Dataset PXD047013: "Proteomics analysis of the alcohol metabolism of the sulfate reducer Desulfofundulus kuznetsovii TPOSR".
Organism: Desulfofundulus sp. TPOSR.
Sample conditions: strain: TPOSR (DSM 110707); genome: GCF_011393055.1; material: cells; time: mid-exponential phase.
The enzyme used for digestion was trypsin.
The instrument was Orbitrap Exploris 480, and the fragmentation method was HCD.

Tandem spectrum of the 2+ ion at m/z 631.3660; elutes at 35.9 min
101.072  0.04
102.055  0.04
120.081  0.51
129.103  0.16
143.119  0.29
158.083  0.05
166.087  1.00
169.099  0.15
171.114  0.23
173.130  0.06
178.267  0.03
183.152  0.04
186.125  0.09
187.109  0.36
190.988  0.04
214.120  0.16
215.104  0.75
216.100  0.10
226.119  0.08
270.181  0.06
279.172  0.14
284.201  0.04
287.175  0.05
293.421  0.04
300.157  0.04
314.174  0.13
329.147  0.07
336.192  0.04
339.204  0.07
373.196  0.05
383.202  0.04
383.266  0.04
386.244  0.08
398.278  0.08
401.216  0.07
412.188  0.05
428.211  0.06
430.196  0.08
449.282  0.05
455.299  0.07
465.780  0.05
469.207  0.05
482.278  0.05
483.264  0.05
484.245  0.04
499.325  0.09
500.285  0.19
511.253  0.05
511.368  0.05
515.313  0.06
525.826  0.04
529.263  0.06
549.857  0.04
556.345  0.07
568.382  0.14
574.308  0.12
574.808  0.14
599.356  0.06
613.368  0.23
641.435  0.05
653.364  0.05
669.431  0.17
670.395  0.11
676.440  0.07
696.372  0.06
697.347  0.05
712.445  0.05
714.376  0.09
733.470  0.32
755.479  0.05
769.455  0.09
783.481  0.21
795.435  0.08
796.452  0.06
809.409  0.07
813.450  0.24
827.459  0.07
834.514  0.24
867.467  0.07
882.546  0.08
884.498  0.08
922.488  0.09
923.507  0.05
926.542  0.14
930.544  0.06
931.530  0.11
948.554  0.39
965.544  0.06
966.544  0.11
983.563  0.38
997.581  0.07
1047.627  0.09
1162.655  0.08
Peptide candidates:
  VDVNTGKVIGLF, probability 99%
PTMs: none
Formula: C58H96N14O17
Theoretical neutral mass: 1260.7078 Da
Share of listed intensity explained: 65%
Bonds covered: 11 of 11
From protein: Formate--tetrahydrofolate ligase (fhs, A0A1M6DXT7)
Location: 575-586
Measured neutral mass: 1260.717 Da
Cleavage: one end was not made by the enzyme
Labelled peaks:
mz,ion
166.09,y1
215.10,b2
120.08,F immonium
948.55,y9
983.56,b10
187.11,a2
733.47,y7
143.12,int IG-CO
813.45,b8
834.51,y8
171.11,int IG
214.12,int VN
279.17,y2
926.54,b9
314.17,b3
966.54,b10-NH3
931.53,y9-NH3
216.10,int NT
1047.63,y10
186.13,int GK
714.38,b7
1162.66,y11
398.28,int GKVI
430.20,int DVNT
795.44,b8-H2O
386.24,int TGKV
401.22,int NTGK
676.44,y6
329.15,int DVN
515.31,y10-H2O²⁺
529.26,b5
930.54,y9-H2O
270.18,int VIG
696.37,b7-H2O
965.54,b10-H2O
428.21,b4
511.25,b5-H2O
287.18,int TGK
697.35,b7-NH3
465.78,y9-H2O²⁺
449.28,y4
383.27,int VIGL
336.19,y3
284.20,int IGL